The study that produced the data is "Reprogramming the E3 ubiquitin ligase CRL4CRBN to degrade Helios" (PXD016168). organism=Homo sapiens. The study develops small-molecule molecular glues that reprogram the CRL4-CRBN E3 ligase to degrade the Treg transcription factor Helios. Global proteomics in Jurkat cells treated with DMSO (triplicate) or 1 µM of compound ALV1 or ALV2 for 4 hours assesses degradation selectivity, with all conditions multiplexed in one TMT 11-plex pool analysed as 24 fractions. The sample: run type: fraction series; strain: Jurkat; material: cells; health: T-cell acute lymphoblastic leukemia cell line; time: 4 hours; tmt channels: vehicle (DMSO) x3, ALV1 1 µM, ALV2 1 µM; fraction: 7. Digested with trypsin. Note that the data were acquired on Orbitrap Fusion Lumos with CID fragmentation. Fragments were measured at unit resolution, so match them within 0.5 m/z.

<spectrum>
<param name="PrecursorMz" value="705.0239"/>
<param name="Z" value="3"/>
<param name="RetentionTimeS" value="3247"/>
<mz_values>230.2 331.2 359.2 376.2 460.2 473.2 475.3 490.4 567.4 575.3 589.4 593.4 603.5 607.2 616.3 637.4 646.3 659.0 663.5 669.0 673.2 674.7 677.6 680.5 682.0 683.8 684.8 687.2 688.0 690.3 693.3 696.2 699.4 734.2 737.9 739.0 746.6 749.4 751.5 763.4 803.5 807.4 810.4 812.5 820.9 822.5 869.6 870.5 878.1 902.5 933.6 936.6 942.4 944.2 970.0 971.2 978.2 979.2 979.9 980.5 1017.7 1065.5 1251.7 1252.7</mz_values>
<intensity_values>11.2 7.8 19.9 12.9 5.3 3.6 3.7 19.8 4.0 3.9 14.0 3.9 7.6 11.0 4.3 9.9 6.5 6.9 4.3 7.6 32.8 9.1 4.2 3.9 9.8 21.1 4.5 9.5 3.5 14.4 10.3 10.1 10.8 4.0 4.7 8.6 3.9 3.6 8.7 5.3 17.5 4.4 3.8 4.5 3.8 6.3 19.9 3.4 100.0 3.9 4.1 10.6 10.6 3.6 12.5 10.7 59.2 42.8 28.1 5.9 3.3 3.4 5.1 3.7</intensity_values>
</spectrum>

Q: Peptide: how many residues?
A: Length: 13 residues.

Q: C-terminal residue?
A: The residue is lysine (K).

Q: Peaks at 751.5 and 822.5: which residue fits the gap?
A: A difference of 71.0 is observed; it matches alanine (A), residue mass 71.0.

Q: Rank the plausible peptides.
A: [TMT6plex]-EPC[Carbamidomethyl]FREENANFNK[TMT6plex] - 99%

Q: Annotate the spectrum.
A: 376.2 [y1]; 490.4 [y2]; 637.4 [y3]; 751.5 [y4]; 822.5 [y5]; 936.6 [y6]; 1065.5 [y7]; 749.4 [y10^2+]; 878.1 [y12^2+]; 359.2 [b1]; 616.3 [b3]; 763.4 [b4]; 589.4 [b7^2+]; 646.3 [b8^2+]; 682.0 [b9^2+]; 739.0 [b10^2+]; 812.5 [b11^2+]; 869.6 [b12^2+]; 902.5 [b5-17]; 803.5 [b11-18^2+]; 331.2 [a1]; 673.2 [b9-18^2+ or b9-17^2+]; 699.4 [prec-18^3+]

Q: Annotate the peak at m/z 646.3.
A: m/z 646.3 is assigned as b8^2+, that is, the first 8 residues (EPCFREEN), charge 2+.

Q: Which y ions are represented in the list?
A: y1, y2, y3, y4, y5, y6, y7, y10 and y12.

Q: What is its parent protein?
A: C-X-C chemokine receptor type 4 (CXCR4, P61073), residues 26 to 38.

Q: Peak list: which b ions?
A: b1, b3, b4, b7, b8, b9, b10, b11 and b12.